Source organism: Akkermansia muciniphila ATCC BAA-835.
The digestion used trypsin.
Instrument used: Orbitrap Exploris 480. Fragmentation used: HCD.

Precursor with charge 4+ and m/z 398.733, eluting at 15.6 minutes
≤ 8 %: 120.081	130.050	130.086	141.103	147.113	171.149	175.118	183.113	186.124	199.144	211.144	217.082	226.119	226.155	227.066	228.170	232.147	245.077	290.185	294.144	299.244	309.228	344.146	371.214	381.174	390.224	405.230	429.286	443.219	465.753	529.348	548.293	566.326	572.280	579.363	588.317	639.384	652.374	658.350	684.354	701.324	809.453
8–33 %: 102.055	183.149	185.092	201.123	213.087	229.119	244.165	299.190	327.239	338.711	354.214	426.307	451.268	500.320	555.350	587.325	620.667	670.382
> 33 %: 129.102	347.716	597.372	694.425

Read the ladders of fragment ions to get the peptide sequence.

With m/z 398.733 and charge 4+, the precursor has a neutral mass of 1590.903 Da.

y-ion ladder, read starting at the C-terminus, from H2O plus a proton (19.018):
y1 147.113: +128.095 = K
y2 244.165: +97.052 = P
y4 429.286: +185.121 = maybe G + K; order not shown
y5 500.320: +71.034 = A
y6 597.372: +97.052 = P
y7 694.425: +97.053 = P
y8 809.453: +115.028 = D
Remainder from the last y ion to MH+: 782.46 = a gap that this step does not resolve

Stepping through the b ions from the N-terminus, beginning from a proton (1.007):
b2 228.170: +227.163 = maybe K + V; order not shown
b3 327.239: +99.069 = V
b4 426.307: +99.068 = V
b5 555.350: +129.043 = E
b6 670.382: +115.032 = D

b 670.382 plus y 809.453 differs from the neutral mass plus two protons by 113.08 = L/I

That gives <227.163>VVEDLDPPA<185.121>PK; these steps do not settle the rest. Read L as L or I.

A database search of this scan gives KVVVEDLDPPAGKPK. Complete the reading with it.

227.163 Da is KV, whose residues add up to 227.163.
185.121 Da is GK, whose residues add up to 185.116.
The peptide's calculated mass is 1590.898 Da.

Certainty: secure
Fragment ions:
m/z 102.055: imm. E
m/z 129.102: y1-H2O
m/z 130.086: y1-NH3
m/z 147.113: y1
m/z 171.149: int VV-CO
m/z 185.092: int DP-CO
m/z 186.124: int GK
m/z 199.144: int VV
m/z 201.123: int VE-CO
m/z 211.144: b2-NH3
m/z 213.087: int DP
m/z 217.082: int ED-CO
m/z 226.119: int PAG
m/z 226.155: y2-H2O
m/z 227.066: int ED-H2O
m/z 228.170: b2
m/z 229.119: int VE
m/z 232.147: y7^3
m/z 244.165: y2
m/z 245.077: int ED
m/z 299.190: y6^2
m/z 299.244: a3
m/z 309.228: b3-H2O
m/z 327.239: b3
m/z 344.146: int VED
m/z 347.716: y7^2
m/z 354.214: int PAGK
m/z 405.230: y8^2
m/z 426.307: b4
m/z 429.286: y4
m/z 451.268: int PPAGK
m/z 500.320: y5
m/z 555.350: b5
m/z 597.372: y6
m/z 670.382: b6
m/z 694.425: y7
m/z 809.453: y8